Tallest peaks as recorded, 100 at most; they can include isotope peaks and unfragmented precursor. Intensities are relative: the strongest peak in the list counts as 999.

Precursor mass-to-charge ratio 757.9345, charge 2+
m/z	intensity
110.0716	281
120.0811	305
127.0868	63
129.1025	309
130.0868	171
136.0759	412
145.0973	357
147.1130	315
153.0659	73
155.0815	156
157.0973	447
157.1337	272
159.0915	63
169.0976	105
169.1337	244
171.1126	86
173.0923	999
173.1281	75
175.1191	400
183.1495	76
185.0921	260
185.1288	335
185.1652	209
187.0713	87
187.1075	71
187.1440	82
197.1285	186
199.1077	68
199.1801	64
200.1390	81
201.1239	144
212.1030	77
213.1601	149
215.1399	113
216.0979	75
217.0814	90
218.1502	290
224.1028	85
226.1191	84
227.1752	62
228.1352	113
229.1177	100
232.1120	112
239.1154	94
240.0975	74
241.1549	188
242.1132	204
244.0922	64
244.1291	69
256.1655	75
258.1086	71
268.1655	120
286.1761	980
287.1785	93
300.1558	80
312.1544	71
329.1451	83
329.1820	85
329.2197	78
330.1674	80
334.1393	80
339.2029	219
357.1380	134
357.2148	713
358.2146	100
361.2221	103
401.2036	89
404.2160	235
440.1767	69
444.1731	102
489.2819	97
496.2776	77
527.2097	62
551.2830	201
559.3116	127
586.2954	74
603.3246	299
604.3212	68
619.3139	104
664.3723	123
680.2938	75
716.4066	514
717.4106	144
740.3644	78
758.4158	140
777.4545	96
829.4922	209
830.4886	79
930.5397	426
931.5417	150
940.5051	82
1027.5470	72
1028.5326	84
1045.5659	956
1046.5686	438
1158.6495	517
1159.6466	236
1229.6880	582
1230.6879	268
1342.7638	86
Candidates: {"TAIAIDTIINQK[Carboxymethyl]R": "75%", "something unlisted": "25%"}
Measured neutral mass: 1513.854 Da
Labelled peaks:
m/z 145.10: a2
m/z 155.08: b2-H2O
m/z 157.13: int. AI-CO
m/z 173.09: b2
m/z 175.12: y1
m/z 185.13: int. AI
m/z 187.14: int. TI-CO
m/z 197.13: int. TI-H2O
m/z 199.18: int. II-CO
m/z 200.14: int. IN-CO
m/z 201.12: int. ID-CO
m/z 215.14: int. TI
m/z 217.08: int. DT
m/z 227.18: int. II
m/z 228.14: int. IN
m/z 229.12: int. ID
m/z 256.17: int. AIA
m/z 268.17: b3-H2O
m/z 286.18: b3
m/z 287.18: b3 M+1
m/z 300.16: int. AID
m/z 312.15: int. IDT-H2O
m/z 329.22: a4
m/z 330.17: int. IDT
m/z 339.20: b4-H2O
m/z 357.21: b4
m/z 358.21: b4 M+1
m/z 361.22: y2
m/z 401.20: int. AIDT
m/z 489.28: y3
m/z 586.30: y4-NH3
m/z 603.32: y4
m/z 716.41: y5
m/z 717.41: y5 M+1
m/z 829.49: y6
m/z 830.49: y6 M+1
m/z 930.54: y7
m/z 931.54: y7 M+1
m/z 1027.55: y8-H2O
m/z 1028.53: y8-NH3
m/z 1045.57: y8
m/z 1046.57: y8 M+1
m/z 1158.65: y9
m/z 1159.65: y9 M+1
m/z 1229.69: y10
m/z 1230.69: y10 M+1
m/z 1342.76: y11

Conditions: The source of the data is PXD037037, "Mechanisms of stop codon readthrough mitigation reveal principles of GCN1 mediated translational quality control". Species listed for the study: Caenorhabditis elegans and Homo sapiens. Proteins were cut into peptides with trypsin. The mass spectrometer used was Q Exactive HF, with HCD as the fragmentation method.